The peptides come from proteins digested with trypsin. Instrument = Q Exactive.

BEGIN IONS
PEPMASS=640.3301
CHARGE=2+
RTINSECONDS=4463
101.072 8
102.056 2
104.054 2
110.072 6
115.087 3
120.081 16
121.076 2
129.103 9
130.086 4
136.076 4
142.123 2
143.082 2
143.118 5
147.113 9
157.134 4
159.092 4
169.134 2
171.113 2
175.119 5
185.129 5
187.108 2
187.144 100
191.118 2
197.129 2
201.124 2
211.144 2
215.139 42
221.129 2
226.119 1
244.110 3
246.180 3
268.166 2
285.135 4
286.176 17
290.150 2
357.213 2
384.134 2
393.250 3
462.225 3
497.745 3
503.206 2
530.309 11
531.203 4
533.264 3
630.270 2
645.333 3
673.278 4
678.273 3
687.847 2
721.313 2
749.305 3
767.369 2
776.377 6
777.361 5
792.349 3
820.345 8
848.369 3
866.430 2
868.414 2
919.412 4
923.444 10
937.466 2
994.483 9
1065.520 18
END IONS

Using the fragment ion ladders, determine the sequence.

The precursor's neutral mass is 1278.646 Da, given m/z 640.3301 and charge 2+.

y-ion series, C-terminus onward, starting at 19.018 (water plus a proton):
y1 147.113: +128.095 = K
y2 246.180: +99.067 = V
y3 393.250: +147.070 = F
y4 530.309: +137.059 = H
y5 645.333: +115.024 = D
y6 776.377: +131.044 = M
y7 923.444: +147.067 = F
y8 994.483: +71.039 = A
y9 1065.520: +71.037 = A
Beyond the last y ion, up to the whole peptide (MH+): 214.13 = a gap that may be L/I + T (this step gives no order)

Stepping through the b ions from the N-terminus, beginning from a proton (1.007):
b2 215.139: +214.132 = a gap that may be L/I + T (this step gives no order)
b3 286.176: +71.037 = A
b4 357.213: +71.037 = A

What the steps support is <214.132>AAFMDHFVK; they leave the rest open.

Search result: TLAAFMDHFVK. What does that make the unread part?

The gap of 214.132 is TL, calculated 214.132.
Whole peptide: calculated 1278.643 Da, measured 1278.646.

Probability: 0.99
Labelled peaks: imm. M at 104.054; imm. H at 110.072; int AA-CO at 115.087; imm. F at 120.081; y1-H2O at 129.103; y1-NH3 at 130.086; int AA at 143.082; y1 at 147.113; int LA-CO at 157.134; int LA at 185.129; a2 at 187.144; b2-H2O at 197.129; b2 at 215.139; y2 at 246.180; b3-H2O at 268.166; int HF at 285.135; b3 at 286.176; int AAF at 290.150; b4 at 357.213; int MDH at 384.134; y3 at 393.250; y7++ at 462.225; y8++ at 497.745; y4 at 530.309; int FMDH at 531.203; y9++ at 533.264; y5 at 645.333; y6 at 776.377; y7 at 923.444; y8 at 994.483; y9 at 1065.520